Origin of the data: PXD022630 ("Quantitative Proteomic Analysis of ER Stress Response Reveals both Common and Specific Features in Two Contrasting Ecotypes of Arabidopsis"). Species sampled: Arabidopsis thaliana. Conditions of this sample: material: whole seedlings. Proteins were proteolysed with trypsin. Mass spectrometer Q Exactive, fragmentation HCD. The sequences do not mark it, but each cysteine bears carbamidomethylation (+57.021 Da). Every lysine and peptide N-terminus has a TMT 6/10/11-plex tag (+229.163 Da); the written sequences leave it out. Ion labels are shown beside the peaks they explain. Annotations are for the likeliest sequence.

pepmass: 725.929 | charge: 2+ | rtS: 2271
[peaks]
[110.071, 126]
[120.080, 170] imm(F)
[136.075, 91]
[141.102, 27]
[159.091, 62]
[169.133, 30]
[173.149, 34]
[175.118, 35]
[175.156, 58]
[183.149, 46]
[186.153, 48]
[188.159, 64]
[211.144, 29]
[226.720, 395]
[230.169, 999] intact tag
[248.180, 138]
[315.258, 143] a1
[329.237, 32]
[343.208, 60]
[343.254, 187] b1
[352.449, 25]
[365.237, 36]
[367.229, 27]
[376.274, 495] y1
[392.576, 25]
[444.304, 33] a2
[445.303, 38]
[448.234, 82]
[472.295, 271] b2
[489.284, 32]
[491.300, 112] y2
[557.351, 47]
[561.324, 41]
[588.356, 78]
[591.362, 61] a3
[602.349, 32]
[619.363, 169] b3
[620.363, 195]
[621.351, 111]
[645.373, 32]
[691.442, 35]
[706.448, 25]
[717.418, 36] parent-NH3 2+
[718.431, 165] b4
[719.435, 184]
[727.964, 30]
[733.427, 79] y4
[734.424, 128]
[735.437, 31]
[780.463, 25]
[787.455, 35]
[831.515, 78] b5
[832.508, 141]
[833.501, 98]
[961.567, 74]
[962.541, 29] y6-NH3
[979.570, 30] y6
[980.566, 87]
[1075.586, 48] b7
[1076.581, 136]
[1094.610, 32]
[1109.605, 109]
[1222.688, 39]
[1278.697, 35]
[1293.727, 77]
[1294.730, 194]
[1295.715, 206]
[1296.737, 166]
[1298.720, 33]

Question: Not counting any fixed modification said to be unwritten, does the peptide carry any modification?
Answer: No, nothing to report.

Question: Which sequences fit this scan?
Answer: LEFVLEDK
Assignment confidence: near certain, 99%

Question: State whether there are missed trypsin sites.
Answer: The peptide contains none.